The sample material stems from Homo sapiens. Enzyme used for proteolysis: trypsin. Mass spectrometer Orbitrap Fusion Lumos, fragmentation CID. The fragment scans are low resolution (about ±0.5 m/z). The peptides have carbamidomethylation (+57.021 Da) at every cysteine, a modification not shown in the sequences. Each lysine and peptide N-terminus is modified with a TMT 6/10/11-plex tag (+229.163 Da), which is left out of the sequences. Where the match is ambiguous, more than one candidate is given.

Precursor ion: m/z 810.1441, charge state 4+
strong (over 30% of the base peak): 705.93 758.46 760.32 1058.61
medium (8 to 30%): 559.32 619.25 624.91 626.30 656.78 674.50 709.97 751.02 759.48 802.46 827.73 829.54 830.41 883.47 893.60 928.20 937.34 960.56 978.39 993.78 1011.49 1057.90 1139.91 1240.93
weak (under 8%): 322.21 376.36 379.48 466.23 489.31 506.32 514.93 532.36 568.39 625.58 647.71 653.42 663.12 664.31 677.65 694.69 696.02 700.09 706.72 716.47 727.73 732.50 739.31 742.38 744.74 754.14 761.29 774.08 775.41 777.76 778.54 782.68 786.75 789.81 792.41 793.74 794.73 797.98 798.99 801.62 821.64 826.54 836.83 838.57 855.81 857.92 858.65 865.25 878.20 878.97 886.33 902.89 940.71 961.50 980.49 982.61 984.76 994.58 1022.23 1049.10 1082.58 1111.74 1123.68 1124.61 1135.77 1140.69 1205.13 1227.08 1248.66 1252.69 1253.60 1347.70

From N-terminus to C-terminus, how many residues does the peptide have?
A total of 26 residues.

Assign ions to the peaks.
y4: 532.36
y6 +PE: 758.46
y7 +A: 829.54
y8 +M: 960.56
y9 +Y: 1123.68
y10 +E: 1252.69
b3 +ESI: 559.32
b15++: 937.34
b16++ +I: 993.78
b17++ +E: 1057.90
b17+++: 705.93
b18++ +Y: 1139.91
b18+++: 760.32
b20++ +MA: 1240.93
b20+++: 827.73
b24+++: 978.39
b15-H2O++: 928.20
y6 iso1: 759.48
y7 iso1: 830.41
y8 iso1: 961.50
y9 iso1: 1124.61

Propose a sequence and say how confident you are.
ESIHDGTVTHTFCGTIEYMAPEILMR (0.99)

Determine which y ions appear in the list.
y4, y6, y7, y8, y9 and y10.